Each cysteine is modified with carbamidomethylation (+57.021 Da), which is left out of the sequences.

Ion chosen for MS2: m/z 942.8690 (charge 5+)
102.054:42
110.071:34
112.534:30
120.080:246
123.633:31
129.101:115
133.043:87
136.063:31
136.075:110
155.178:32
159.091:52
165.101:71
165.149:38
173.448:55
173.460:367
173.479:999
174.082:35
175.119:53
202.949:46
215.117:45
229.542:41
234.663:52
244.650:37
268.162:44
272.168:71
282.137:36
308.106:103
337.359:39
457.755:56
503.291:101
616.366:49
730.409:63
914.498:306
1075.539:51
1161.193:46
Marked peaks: Imm-E (102.054); Imm-H (110.071); Imm-F (120.080); Imm-C(cam) (133.043); Imm-Y (136.075); Imm-W (159.091); y1 (175.119); b2 (308.106); y9²⁺ (457.755); y5 (503.291); y6 (616.366); y7 (730.409); y9 (914.498)
Proposed peptide: FCTGLTQIETLFKSKDYEFMWNPHLGYILTCPSNLGTGLR with an M+2 precursor
Confidence: 55%
Neutral mass: 4709.309 Da (M+2 peak)

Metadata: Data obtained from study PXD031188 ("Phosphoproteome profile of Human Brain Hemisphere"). The sample under study is from Homo sapiens. Recorded for this sample: material: brain, frontal cortex; hemisphere: left; extract: TiO2 phosphopeptide enrichment. For digestion, trypsin was used. Fragment spectra were generated by HCD and measured on Orbitrap Fusion.